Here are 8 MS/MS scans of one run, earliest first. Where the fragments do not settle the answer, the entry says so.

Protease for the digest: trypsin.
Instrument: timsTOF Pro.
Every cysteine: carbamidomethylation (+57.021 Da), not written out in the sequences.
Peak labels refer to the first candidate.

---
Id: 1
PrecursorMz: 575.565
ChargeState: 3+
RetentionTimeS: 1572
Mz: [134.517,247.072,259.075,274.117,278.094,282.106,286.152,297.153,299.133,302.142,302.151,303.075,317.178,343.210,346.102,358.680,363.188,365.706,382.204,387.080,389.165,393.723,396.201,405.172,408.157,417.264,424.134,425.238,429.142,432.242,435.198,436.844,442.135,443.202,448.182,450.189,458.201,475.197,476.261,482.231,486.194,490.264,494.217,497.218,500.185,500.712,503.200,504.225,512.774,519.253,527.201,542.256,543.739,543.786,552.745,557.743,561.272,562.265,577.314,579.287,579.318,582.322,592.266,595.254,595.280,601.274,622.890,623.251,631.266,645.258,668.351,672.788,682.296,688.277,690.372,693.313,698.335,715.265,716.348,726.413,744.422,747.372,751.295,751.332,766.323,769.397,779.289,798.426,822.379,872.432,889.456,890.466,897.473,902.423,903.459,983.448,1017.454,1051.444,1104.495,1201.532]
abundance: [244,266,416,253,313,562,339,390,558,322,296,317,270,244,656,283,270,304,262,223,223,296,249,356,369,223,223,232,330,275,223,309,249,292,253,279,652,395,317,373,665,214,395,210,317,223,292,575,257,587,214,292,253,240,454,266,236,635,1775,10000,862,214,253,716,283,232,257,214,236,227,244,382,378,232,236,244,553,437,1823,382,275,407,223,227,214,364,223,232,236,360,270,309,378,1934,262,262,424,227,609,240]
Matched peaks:
mz,ion
259.08,b2-H2O
302.14,y3-NH3
346.10,b3-H2O
358.68,y6(2+)
443.20,y7-NH3(2+)
482.23,y4
486.19,internal-PSDW
500.71,y8-NH3(2+)
543.74,y9-H2O(2+)
552.75,y9(2+)
561.27,y5-H2O
562.27,y5-NH3
579.29,y5
592.27,y10-H2O(2+)
601.27,y10(2+)
698.34,y6-H2O
716.35,y6
902.42,y7
1017.45,y8
1104.50,y9
1201.53,y10
Candidate peptides:
  EM(ox)SCPSDWHPYGSR (prob. 0.99)
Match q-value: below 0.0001; From protein: C-type MBL-2 protein (mbl, Q4LAN6); Stretches of unproven order: E1-C4, Y11-R14

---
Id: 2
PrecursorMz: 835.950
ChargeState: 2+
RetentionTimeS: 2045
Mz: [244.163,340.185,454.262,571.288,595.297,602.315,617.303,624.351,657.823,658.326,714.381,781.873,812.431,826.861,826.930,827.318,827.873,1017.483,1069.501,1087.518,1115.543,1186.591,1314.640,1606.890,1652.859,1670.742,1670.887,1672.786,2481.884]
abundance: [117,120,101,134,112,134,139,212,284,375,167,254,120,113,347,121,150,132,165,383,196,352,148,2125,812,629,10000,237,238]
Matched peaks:
mz,ion
244.16,y2
624.35,b5
657.82,b11(2+)
658.33,b11(2+)+i
714.38,b12(2+)
812.43,b7
826.93,p-H2O(2+)
1069.50,b9-H2O
1087.52,b9
1186.59,b10
1314.64,b11
1670.89,p
Candidate peptides:
  RLPQESTM(ox)QVQLPK (prob. 0.90)
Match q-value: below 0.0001; Stretches of unproven order: R1-E5, S6-T7, M8-Q9, P13-K14

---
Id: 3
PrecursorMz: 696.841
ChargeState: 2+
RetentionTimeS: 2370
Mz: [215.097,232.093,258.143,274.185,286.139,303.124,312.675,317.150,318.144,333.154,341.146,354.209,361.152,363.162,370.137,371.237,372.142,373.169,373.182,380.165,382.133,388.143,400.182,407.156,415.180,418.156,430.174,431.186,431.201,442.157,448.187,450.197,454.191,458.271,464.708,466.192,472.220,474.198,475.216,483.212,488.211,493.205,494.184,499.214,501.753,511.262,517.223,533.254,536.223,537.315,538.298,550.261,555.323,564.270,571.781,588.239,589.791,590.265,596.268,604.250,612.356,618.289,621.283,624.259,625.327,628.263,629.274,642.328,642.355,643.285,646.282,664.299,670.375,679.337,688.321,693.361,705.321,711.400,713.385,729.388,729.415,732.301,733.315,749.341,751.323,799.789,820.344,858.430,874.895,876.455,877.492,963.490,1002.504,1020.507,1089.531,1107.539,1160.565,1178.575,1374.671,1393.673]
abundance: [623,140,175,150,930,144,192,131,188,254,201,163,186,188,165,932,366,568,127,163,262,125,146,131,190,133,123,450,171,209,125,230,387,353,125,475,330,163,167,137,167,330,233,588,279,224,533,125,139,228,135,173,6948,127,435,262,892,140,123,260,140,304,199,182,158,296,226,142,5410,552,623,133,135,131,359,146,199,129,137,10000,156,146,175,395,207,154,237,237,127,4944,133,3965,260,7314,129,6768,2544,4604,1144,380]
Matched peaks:
mz,ion
232.09,internal-SGS
258.14,a3
274.19,y2
286.14,b3
354.21,y3-NH3
371.24,y3
373.17,b4
458.27,y4
499.21,b6-H2O
501.75,y10-H2O(2+)
517.22,b6
537.32,y5-H2O
538.30,y5-NH3
555.32,y5
589.79,y12(2+)
625.33,y6-NH3
642.36,y6
646.28,b7-H2O
688.32,p-NH3(2+)
729.39,y7
733.32,b8-H2O
751.32,b8
820.34,b9-H2O
876.46,y8
963.49,y9
1002.50,y10-H2O
1020.51,y10
1089.53,y11-H2O
1107.54,y11
1160.57,y12-H2O
1178.58,y12
Candidate peptides:
  DVASGSFSSPSPVR (prob. 0.99)
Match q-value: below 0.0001; Stretches of unproven order: D1-V2, V13-R14

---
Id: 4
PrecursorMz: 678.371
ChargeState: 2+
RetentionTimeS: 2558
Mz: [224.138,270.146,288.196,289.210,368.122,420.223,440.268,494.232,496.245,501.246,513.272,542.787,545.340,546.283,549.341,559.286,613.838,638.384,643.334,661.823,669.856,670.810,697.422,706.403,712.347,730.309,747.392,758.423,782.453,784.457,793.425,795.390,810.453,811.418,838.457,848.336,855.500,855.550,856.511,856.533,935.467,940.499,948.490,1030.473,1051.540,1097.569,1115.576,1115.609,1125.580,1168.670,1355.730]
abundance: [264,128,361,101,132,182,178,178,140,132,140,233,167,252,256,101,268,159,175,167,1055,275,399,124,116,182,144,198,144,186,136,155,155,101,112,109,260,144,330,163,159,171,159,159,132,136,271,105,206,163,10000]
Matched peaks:
mz,ion
501.25,b4
546.28,y4
669.86,p-NH3(2+)
793.43,b7-NH3
810.45,b7
838.46,y7-NH3
855.50,y7
1355.73,p
Candidate peptides:
  ICNLPLVEELR (prob. 0.30)
  ICNLPLVEEIR (prob. 0.30)
  other (prob. 0.40)
The I/L forms fit the peaks equally well.

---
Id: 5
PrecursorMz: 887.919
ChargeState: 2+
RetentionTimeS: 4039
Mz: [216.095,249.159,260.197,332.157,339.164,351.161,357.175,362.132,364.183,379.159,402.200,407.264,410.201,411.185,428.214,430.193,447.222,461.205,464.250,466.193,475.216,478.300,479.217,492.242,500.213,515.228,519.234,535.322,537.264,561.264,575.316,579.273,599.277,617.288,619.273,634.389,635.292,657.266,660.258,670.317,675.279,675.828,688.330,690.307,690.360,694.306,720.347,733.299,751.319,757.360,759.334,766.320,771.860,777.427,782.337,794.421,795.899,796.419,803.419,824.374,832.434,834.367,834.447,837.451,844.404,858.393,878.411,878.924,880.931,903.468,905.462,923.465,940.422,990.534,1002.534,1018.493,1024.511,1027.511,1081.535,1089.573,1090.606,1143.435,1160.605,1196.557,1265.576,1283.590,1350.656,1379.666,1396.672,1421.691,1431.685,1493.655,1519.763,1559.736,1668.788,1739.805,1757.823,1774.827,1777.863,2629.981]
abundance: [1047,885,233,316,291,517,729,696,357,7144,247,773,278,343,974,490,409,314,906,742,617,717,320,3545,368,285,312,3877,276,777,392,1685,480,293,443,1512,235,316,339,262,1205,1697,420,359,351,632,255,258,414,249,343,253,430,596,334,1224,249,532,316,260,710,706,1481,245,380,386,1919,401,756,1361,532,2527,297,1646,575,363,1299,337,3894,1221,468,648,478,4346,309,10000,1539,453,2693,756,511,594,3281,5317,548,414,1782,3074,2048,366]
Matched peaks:
mz,ion
216.10,b2
260.20,y2
351.16,a3
362.13,b3-NH3
364.18,internal-YIS
379.16,b3
407.26,y3
464.25,a4
475.22,b4-NH3
478.30,y4
492.24,b4
535.32,y5
561.26,b5-H2O
579.27,b5
634.39,y6
694.31,b6
751.32,b7
771.86,y14-NH3(2+)
794.42,y7
834.37,b8-H2O
844.40,y15(2+)
905.46,y8-H2O
923.47,y8
1024.51,y9
1081.54,y10
1196.56,y11
1265.58,y12-H2O
1283.59,y12
1396.67,y13
1559.74,y14
1774.83,p
Candidate peptides:
  SQYISDGTECVGAFLK (prob. 0.99)
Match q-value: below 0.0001; Stretches of unproven order: L15-K16

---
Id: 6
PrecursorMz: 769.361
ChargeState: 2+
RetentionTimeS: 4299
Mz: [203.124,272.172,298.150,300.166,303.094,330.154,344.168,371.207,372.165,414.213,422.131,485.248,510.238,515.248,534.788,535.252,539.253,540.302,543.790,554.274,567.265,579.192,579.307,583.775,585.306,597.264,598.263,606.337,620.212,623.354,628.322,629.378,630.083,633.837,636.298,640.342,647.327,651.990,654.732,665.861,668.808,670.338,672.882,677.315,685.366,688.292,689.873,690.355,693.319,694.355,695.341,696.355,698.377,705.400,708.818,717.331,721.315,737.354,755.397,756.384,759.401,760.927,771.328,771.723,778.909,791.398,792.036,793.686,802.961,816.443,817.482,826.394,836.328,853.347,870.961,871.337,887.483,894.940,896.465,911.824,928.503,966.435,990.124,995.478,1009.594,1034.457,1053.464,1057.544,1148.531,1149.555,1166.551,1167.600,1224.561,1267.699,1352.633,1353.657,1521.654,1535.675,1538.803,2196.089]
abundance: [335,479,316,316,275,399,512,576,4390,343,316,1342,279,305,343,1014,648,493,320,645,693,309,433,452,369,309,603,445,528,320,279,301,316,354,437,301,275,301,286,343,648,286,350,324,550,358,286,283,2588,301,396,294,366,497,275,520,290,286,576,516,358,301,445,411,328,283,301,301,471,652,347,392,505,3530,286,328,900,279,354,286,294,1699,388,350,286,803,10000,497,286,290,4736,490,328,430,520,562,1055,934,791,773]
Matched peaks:
mz,ion
344.17,a3
371.21,internal-AWI
372.17,b3
485.25,b4
535.25,y4
554.27,b5-H2O
583.78,y10(2+)
636.30,y5
685.37,b6
693.32,y6
836.33,y7-NH3
853.35,y7
966.44,y8
1053.46,y9
1148.53,y10-H2O
1166.55,y10
1352.63,y11
Candidate peptides:
  NAWISLCGTWDSK (prob. 0.99)
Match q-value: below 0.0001; Stretches of unproven order: N1-A2, W10-K13

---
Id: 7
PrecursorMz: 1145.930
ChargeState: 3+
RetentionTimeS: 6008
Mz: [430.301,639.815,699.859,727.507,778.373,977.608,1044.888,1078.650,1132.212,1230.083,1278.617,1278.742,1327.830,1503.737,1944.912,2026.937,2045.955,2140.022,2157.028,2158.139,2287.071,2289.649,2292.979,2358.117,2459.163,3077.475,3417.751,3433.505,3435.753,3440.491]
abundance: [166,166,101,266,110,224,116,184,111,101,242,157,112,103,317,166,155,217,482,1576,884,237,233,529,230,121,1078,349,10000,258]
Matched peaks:
mz,ion
430.30,y4
639.82,b11(2+)
727.51,y7
977.61,y9
1078.65,y10
1230.08,b22(2+)
1278.62,b11
1278.74,y12
1503.74,b27(2+)
2026.94,b18-H2O
2140.02,b19-H2O
2158.14,y20
2287.07,b20
2358.12,b21
2459.16,b22
3077.48,b28
3435.75,p
Candidate peptides:
  FASPQLDHWPVPGGYQYTLEATSYALLALVK (prob. 0.90)
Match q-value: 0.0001; Stretches of unproven order: F1-V11, P12-L19, S23-Y24, A25-L27, L29-K31

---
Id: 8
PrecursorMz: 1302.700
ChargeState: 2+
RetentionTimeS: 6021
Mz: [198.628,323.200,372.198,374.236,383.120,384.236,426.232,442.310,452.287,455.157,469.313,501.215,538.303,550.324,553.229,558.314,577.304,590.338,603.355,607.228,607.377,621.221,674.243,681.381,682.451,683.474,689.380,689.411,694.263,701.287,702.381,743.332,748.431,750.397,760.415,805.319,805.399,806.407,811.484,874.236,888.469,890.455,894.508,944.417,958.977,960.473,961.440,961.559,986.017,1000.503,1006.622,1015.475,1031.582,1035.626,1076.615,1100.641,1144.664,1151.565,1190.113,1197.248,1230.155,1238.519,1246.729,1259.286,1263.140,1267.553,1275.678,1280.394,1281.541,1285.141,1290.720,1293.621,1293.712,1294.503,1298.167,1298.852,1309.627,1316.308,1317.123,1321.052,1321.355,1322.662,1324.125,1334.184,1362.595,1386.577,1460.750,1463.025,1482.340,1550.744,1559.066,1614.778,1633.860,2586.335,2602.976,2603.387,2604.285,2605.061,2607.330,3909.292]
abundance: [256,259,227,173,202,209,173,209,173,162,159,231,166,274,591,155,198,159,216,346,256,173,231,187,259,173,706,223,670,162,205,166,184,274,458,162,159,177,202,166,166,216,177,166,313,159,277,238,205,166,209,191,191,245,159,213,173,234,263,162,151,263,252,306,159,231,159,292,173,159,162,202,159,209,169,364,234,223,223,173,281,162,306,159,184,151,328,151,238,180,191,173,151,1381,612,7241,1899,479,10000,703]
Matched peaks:
mz,ion
374.24,y3
682.45,b6
689.38,y6
760.42,y7
811.48,b7
888.47,y16-H2O(2+)
1144.66,b10
1293.71,p-H2O(2+)
1460.75,y13
Candidate peptides:
  LIILTQEYAVTLEDLEASVENLK (prob. 0.90)
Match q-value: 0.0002; Stretches of unproven order: L1-Q6, Y8-V10, T11-E16, S18-E20, N21-K23